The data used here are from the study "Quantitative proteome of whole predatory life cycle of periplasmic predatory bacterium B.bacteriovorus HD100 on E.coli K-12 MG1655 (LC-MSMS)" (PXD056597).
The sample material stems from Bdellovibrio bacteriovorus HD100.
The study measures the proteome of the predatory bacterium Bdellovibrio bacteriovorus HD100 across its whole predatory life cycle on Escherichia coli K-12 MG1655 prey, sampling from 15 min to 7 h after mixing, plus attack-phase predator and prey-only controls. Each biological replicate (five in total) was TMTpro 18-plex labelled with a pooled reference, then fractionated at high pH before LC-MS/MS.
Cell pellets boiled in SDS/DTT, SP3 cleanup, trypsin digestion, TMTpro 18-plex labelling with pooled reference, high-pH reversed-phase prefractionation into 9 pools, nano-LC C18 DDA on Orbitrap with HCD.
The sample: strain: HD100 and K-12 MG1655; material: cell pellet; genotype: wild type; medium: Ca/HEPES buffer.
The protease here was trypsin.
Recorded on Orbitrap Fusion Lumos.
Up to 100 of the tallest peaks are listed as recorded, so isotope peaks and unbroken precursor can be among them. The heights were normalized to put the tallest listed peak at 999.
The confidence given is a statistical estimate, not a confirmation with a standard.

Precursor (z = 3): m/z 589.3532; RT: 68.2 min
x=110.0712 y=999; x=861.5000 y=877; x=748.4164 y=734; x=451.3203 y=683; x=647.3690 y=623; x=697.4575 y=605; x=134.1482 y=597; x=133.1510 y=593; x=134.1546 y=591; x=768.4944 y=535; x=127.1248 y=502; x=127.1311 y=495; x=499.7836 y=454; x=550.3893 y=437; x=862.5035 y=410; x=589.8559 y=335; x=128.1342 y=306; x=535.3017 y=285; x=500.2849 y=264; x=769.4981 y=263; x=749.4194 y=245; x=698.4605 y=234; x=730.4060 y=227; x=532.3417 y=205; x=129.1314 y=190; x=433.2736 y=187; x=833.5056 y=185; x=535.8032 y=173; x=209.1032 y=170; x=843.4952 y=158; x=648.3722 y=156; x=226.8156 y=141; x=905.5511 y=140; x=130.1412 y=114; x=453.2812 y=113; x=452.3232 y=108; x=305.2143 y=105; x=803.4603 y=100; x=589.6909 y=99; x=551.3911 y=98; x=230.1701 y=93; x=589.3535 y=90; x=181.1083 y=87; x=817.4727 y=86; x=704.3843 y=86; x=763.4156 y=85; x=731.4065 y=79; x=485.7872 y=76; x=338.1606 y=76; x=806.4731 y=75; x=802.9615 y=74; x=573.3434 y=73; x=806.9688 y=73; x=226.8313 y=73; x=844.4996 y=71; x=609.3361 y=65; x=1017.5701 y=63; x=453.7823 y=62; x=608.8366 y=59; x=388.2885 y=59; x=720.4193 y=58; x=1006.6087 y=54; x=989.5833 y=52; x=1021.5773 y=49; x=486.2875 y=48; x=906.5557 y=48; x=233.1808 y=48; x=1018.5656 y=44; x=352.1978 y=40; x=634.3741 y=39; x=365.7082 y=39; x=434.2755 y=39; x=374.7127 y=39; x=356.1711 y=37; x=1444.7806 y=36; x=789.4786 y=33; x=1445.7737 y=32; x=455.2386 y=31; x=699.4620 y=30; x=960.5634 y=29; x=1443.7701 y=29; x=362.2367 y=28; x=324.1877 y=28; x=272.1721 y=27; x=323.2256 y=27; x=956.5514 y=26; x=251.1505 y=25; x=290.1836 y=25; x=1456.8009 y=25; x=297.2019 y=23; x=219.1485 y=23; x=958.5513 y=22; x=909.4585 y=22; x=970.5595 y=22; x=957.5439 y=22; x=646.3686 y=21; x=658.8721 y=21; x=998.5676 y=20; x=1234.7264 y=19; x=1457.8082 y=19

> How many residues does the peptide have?
11 amino acid residues.

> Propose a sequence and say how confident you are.
(tmtpro)-GAVDTLHAFVK(tmtpro), probability 99%

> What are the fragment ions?
immonium H	110.07
tag reporter	127.12
tag reporter	127.13
tag reporter	128.13
tag reporter	129.13
tag reporter	130.14
tag reporter	133.15
tag reporter	134.15
tag reporter	134.15
internal HA-CO	181.11
internal HA	209.10
internal LH	251.15
cleaved tag	305.21
internal TLH	352.20
internal HAF	356.17
b1	362.24
b2	433.27
b2 iso1	434.28
y1	451.32
y1 iso1	452.32
y5++	453.28
y5++ iso1	453.78
internal HAFV	455.24
b7++	499.78
b7++ iso1	500.28
b3	532.34
b8++	535.30
b8++ iso1	535.80
y2	550.39
y2 iso1	551.39
prec+++	589.35
prec+++ iso1	589.69
b9++	608.84
b9++ iso1	609.34
b4	647.37
b4 iso1	648.37
y3	697.46
y3 iso1	698.46
y3 iso2	699.46
a5	720.42
b5-H2O	730.41
b5-H2O iso1	731.41
b5	748.42
b5 iso1	749.42
y4	768.49
y4 iso1	769.50
a6	833.51
b6-H2O	843.50
b6-H2O iso1	844.50
b6	861.50
b6 iso1	862.50
y5	905.55
y5 iso1	906.56
a7	970.56
b7	998.57

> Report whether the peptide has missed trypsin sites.
No missed sites.

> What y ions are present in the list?
y1, y2, y3, y4 and y5.